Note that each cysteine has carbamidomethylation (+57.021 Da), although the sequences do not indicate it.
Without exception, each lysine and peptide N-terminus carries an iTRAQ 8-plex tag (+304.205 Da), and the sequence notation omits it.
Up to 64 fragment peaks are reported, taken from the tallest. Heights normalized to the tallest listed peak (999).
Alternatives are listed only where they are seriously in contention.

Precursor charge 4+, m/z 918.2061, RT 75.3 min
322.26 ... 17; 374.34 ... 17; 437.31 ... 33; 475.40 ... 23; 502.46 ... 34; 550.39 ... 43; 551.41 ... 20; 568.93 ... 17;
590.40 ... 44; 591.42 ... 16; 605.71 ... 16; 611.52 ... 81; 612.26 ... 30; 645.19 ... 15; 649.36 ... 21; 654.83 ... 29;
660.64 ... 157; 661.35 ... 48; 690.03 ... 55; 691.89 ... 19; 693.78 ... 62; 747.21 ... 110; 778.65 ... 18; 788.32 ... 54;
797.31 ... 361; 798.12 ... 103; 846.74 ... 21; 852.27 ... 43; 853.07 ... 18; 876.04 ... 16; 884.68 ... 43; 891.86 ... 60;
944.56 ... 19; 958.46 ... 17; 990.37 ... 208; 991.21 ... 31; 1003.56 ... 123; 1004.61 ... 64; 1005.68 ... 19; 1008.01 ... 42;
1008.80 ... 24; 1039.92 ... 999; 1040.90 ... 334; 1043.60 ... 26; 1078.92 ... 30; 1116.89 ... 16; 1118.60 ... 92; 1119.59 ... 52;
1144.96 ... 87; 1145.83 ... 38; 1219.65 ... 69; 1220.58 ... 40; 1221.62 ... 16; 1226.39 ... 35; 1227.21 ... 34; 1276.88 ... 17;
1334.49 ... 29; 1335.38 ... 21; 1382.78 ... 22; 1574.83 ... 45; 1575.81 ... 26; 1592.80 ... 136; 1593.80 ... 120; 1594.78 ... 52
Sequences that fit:
1. SSSGM[+15.9949]PIRIENPNQFVPLYTDPQEVLDM[+15.9949]R 0.99
Precursor error: -4.6 ppm | Share of listed intensity explained: 61% | Measured neutral mass: 3668.795 Da | Order not fixed by the main ion series: S1-E10, P12-F15, P17-L18, P22-E24, M28-R29
Fragment assignments:
322.26	y2+
437.31	y3+
550.39	y4+
649.36	y5+
1003.56	y8+
502.46	y8++
1118.60	y9+
1219.65	y10+
1592.80	y13+
797.31	y13++
846.74	y14++
690.03	b10++
747.21	b11++
990.37	b15++
1039.92	b16++
1144.96	b18++
1226.39	b19++
1334.49	b21++
1574.83	y13-H2O+
551.41	y4+ iso1
1004.61	y8+ iso1
1220.58	y10+ iso1
1593.80	y13+ iso1

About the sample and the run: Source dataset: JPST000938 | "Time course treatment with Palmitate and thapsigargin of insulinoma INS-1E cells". Material from Rattus rattus was analysed. Recorded for this sample: material: INS-1E insulinoma cells; strain: INS-1E. Enzyme used for proteolysis: trypsin. The spectra come from LTQ Orbitrap Velos, and fragmentation was by CID. MS2 resolution: low (0.5 m/z tolerance).